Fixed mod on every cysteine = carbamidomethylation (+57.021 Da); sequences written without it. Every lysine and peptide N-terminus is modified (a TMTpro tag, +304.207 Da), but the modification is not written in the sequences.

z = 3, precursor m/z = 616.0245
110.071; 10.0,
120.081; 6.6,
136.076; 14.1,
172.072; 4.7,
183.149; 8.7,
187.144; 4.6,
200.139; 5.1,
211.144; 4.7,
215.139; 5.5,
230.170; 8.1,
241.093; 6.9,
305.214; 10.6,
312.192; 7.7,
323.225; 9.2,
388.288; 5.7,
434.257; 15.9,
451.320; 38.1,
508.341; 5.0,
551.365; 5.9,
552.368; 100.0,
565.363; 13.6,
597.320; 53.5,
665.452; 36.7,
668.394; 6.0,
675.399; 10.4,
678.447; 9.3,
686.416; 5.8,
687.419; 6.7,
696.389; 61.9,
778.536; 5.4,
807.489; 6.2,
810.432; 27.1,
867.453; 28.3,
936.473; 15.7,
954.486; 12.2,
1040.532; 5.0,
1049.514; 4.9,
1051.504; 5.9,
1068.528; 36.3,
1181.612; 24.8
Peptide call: EYVNGSNLITK
Confidence: very high, 99%
Calculated monoisotopic mass: 1845.0493 Da
Mass error: +1.3 ppm
Intensity explained: 78%
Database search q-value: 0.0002
Species: Rattus norvegicus
Order not fixed by the main ion series: none
Interpreted peaks:
110.071; 10.0 <?>,
120.081; 6.6 <?>,
136.076; 14.1 <Y immonium>,
172.072; 4.7 <int NG>,
183.149; 8.7 <?>,
187.144; 4.6 <int IT-28>,
200.139; 5.1 <?>,
211.144; 4.7 <?>,
215.139; 5.5 <int IT>,
230.170; 8.1 <?>,
241.093; 6.9 <?>,
305.214; 10.6 <whole tag>,
312.192; 7.7 <?>,
323.225; 9.2 <?>,
388.288; 5.7 <?>,
434.257; 15.9 <b1>,
451.320; 38.1 <y1>,
508.341; 5.0 <?>,
551.365; 5.9 <?>,
552.368; 100.0 <y2>,
565.363; 13.6 <?>,
597.320; 53.5 <b2>,
665.452; 36.7 <y3>,
668.394; 6.0 <a3>,
675.399; 10.4 <?>,
678.447; 9.3 <?>,
686.416; 5.8 <?>,
687.419; 6.7 <?>,
696.389; 61.9 <b3>,
778.536; 5.4 <y4>,
807.489; 6.2 <?>,
810.432; 27.1 <b4>,
867.453; 28.3 <b5>,
936.473; 15.7 <b6-18>,
954.486; 12.2 <b6>,
1040.532; 5.0 <a7>,
1049.514; 4.9 <?>,
1051.504; 5.9 <b7-17>,
1068.528; 36.3 <b7>,
1181.612; 24.8 <b8>

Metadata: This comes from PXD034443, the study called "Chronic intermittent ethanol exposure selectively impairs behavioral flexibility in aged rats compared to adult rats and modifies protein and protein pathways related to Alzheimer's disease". Sample: Rattus norvegicus. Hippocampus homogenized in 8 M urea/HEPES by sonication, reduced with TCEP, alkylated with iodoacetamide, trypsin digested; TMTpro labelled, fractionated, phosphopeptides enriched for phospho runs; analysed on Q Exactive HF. Recorded for this sample: material: hippocampus; time: young adult (8 weeks old at start); tmt mix: ethanol gavage and water gavage rats; fraction: 6. The enzyme used for digestion was trypsin. Tandem mass spectra were obtained on Q Exactive HF.